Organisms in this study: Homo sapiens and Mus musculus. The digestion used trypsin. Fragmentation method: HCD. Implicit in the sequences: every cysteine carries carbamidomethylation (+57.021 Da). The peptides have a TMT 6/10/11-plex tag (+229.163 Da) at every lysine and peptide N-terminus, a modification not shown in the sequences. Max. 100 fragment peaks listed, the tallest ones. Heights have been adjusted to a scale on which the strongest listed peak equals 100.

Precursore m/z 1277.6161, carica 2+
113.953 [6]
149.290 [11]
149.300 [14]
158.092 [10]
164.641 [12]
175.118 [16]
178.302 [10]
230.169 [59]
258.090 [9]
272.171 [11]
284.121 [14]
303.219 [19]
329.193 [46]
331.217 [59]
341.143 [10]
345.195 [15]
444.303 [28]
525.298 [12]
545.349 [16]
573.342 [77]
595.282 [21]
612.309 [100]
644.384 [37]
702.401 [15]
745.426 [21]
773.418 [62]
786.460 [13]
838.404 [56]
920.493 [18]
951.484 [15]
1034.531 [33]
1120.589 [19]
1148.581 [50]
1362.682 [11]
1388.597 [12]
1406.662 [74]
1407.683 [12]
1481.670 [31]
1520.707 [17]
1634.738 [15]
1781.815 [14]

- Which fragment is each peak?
  175.118 [y1 +R] | 272.171 [y2 +P] | 329.193 [y3 +G] | 612.309 [y6 +PGE] | 838.404 [y8 +PE] | 1406.662 [y13] | 1520.707 [y14 +N] | 1634.738 [y15 +N] | 1781.815 [y16 +F] | 331.217 [b1 +T] | 444.303 [b2 +L] | 573.342 [b3 +E] | 644.384 [b4 +A] | 773.418 [b5 +E] | 920.493 [b6 +F] | 1034.531 [b7 +N] | 1148.581 [b8 +N] | 158.092 [y1-NH3] | 595.282 [y6-NH3] | 303.219 [a1] | 545.349 [a3] | 745.426 [a5] | 258.090 [internal PC] | 284.121 [internal EPG] | 341.143 [internal PGEG] | 230.169 [whole tag]

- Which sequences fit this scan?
  TLEAEFNNPCPLTPEPGEGPR, 90%